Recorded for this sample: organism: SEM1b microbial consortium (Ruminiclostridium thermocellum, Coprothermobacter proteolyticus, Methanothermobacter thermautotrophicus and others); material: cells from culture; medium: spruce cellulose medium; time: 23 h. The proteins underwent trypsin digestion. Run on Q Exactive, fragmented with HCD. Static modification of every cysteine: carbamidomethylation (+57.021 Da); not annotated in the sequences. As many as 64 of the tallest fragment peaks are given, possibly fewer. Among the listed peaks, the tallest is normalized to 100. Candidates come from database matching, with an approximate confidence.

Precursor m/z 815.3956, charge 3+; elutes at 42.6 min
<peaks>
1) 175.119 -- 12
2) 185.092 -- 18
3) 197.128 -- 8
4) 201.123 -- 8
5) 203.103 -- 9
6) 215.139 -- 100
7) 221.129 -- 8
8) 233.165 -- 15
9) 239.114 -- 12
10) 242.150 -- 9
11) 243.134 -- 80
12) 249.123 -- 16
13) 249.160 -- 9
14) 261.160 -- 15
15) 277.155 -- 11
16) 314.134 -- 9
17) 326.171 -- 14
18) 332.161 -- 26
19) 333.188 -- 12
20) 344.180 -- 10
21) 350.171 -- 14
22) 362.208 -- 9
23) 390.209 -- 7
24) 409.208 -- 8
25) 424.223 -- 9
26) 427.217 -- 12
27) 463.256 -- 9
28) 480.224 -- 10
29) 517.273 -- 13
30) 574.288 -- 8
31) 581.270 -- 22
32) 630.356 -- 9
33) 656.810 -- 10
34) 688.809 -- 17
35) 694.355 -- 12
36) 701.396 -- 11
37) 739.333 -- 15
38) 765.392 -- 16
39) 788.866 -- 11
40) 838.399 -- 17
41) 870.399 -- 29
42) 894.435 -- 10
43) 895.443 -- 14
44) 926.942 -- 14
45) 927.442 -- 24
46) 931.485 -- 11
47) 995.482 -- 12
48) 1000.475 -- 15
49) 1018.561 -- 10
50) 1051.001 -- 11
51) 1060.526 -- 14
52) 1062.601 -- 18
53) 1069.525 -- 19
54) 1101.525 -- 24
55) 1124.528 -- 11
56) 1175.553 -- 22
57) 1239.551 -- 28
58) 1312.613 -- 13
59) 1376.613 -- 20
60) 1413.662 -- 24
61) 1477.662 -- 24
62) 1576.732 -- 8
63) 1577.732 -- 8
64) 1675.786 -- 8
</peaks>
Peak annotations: y1 +R (175.12) | y3 +GT (333.19) | y4 +M[Oxidation] (480.22) | y5 +T (581.27) | y6 +L (694.36) | y7 +A (765.39) | y8 +E (894.44) | y9 +T (995.48) | y10 +Q[Deamidated] (1124.53) | y11 +D (1239.55) | y12 +H (1376.61) | y12^2 (688.81) | y13 +T (1477.66) | y13^2 (739.33) | y14 +V (1576.73) | y14^2 (788.87) | y15^2 +Y (870.40) | y16^2 +I (926.94) | y17^2 +F (1000.48) | y18^2 +T (1051.00) | y19^2 +T (1101.53) | b2 +LQ[Deamidated] (243.13) | b3 +T (344.18) | y5-64 (517.27) | y6-64 (630.36) | y7-64 (701.40) | y9-64 (931.49) | y10-64 (1060.53) | y11-64 (1175.55) | y12-64 (1312.61) | y12-64^2 (656.81) | y13-64 (1413.66) | y15-64 (1675.79) | y15-64^2 (838.40) | y19-64^2 (1069.53) | b3-18 (326.17) | b4-18 (427.22) | b5-18 (574.29) | a2 (215.14) | TT-18 internal (185.09) | VT internal (201.12) | TT internal (203.10) | TF-28 internal (221.13) | FI-28 internal (233.17) | TH internal (239.11) | TF internal (249.12) | IY-28 internal (249.16) | FI internal (261.16) | IY internal (277.16) | TTF-18 internal (332.16) | TTF internal (350.17) | TFI internal (362.21) | FIY internal (424.22) | TTFI internal (463.26) | y16^2 13C (927.44) | y14 13C (1577.73)
Likeliest peptide: LQ[Deamidated]TTFIYVTHDQ[Deamidated]TEALTM[Oxidation]GTR
Confidence: highly likely
Not ruled out: nothing close
PTMs: deamidation on Q2, deamidation on Q12 and oxidation on M18; Elemental formula: C106H166N26O38S; Calculated monoisotopic mass: 2443.1577 Da; Backbone bonds with an ion: 18 of 20; From protein: ABC transporter related protein (Cthe_1862, A3DGK4); Location: 184-204; Precursor neutral mass: 2443.165 Da